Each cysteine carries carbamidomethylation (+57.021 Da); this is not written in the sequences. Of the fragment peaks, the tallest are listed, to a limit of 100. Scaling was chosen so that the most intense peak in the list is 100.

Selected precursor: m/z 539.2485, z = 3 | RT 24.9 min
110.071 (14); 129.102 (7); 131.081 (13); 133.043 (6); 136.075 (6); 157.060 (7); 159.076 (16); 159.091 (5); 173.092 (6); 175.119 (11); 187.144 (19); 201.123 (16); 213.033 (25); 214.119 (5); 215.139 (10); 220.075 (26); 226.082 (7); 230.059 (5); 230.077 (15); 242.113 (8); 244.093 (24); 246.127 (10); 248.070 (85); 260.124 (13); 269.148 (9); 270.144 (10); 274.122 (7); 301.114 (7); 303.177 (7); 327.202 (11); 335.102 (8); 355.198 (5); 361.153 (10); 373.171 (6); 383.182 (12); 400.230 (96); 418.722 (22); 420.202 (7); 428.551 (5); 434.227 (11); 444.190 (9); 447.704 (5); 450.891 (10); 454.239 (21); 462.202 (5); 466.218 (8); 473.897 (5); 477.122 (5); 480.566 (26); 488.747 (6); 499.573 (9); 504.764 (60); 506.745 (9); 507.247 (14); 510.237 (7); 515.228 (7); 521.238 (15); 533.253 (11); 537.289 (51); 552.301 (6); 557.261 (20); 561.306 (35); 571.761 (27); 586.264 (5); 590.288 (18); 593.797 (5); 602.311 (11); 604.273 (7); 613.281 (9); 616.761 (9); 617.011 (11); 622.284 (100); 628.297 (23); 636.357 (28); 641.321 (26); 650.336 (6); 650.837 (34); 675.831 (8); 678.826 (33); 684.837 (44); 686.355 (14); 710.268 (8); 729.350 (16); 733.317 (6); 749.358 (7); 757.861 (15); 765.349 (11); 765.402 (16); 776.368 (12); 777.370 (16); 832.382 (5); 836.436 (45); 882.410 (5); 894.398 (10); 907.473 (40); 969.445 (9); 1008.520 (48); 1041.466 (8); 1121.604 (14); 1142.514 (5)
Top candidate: SCSCLTAAEVHPAGR
Estimated probability: 0.99
Chemical formula: C64H106N22O23S2
Calculated mass: 1614.7243 Da
Precursor error: -0.4 ppm
Matched intensity: 49%
Bond coverage: 13 of 14
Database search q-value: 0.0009
Protein: Tyrosine-protein kinase receptor UFO (AXL, P30530)
Residues: 851-865
Species: Homo sapiens
Measured neutral mass: 1614.724 Da
Residues the ladder does not order: A13-G14
Annotation: 175.119 = y1, 303.177 = y3, 400.230 = y4, 537.289 = y5, 269.148 = y5(2+), 636.357 = y6, 765.402 = y7, 836.436 = y8, 418.722 = y8(2+), 907.473 = y9, 454.239 = y9(2+), 1008.520 = y10, 504.764 = y10(2+), 1121.604 = y11, 561.306 = y11(2+), 641.321 = y12(2+), 684.837 = y13(2+), 510.237 = y14(3+), 248.070 = b2, 335.102 = b3, 552.301 = y11-H2O(2+), 675.831 = y13-H2O(2+), 230.059 = b2-H2O, 477.122 = b4-H2O, 220.075 = a2, 173.092 = int. TA, 187.144 = int. LT-CO, 215.139 = int. LT, 246.127 = int. CL-CO, 274.122 = int. CL, 361.153 = int. SCL, 373.171 = int. TAAE, 462.202 = int. SCLT, 110.071 = immonium H, 133.043 = immonium C(cam)

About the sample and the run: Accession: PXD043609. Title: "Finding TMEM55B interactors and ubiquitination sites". Sampled organism(s): Homo sapiens. Recorded for this sample: strain: U2OS; material: cells; genotype: overexpression of TMEM55B-GFP; extract: GFP immunoprecipitation, gel bands. Proteolysis: trypsin. Peptides were fragmented with HCD and the spectra were recorded on Orbitrap Fusion Lumos.